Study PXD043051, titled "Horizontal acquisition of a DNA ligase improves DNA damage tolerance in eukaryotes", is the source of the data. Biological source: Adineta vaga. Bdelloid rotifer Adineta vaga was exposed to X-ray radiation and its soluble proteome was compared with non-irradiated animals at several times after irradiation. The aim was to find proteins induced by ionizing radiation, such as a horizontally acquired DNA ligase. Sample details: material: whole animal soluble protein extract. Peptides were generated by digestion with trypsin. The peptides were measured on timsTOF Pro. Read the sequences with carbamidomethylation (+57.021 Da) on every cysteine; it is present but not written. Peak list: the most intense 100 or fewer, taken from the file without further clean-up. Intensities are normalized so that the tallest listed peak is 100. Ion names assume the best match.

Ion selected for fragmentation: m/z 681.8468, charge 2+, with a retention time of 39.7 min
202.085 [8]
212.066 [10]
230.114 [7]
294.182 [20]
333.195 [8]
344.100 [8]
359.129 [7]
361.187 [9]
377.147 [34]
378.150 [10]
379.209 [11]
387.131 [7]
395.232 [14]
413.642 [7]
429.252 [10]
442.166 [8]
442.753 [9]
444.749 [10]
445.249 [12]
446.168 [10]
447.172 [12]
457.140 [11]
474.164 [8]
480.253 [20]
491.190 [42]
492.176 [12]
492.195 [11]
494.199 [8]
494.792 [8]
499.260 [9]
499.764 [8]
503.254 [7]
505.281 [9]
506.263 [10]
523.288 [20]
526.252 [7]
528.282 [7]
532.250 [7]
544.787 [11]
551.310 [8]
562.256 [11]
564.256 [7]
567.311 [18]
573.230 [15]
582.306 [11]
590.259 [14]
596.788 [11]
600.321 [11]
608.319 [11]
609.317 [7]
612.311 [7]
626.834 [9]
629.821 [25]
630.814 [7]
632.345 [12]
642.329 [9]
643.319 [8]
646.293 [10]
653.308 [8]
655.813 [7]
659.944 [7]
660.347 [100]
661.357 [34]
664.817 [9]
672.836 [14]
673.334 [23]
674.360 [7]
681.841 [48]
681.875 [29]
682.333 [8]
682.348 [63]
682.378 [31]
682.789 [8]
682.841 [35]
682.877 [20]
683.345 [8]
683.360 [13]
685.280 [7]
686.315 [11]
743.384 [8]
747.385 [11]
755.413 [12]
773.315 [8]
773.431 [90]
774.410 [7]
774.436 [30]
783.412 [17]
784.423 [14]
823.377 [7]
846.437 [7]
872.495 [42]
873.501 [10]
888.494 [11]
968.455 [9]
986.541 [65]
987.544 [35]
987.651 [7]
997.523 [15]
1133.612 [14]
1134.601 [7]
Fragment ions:
294.182	y2
395.232	y3
523.288	y4
660.347	y5
773.431	y6
872.495	y7
986.541	y8
1133.612	y9
567.311	y9^2+
377.147	b3
491.190	b4
590.259	b5
968.455	b8
505.281	y4-H2O
506.263	y4-NH3
642.329	y5-H2O
643.319	y5-NH3
755.413	y6-H2O
212.066	b2-H2O
474.164	b4-NH3
573.230	b5-NH3
686.315	b6-NH3
823.377	b7-NH3
526.252	b9-H2O^2+
202.085	a2
672.836	precursor-H2O^2+
673.334	precursor-NH3^2+
681.841	precursor^2+
230.114	int QT
361.187	int FNV
379.209	int IHQ
378.150	b3 iso1
492.195	b4 iso1
661.357	y5 iso1
682.348	precursor^2+ iso1
774.436	y6 iso1
873.501	y7 iso1
987.544	y8 iso1
Potential peptides:
* NDFNVIHQTFK	99%
Error: +4.6 ppm
Order taken from the database: N1-D2, F10-K11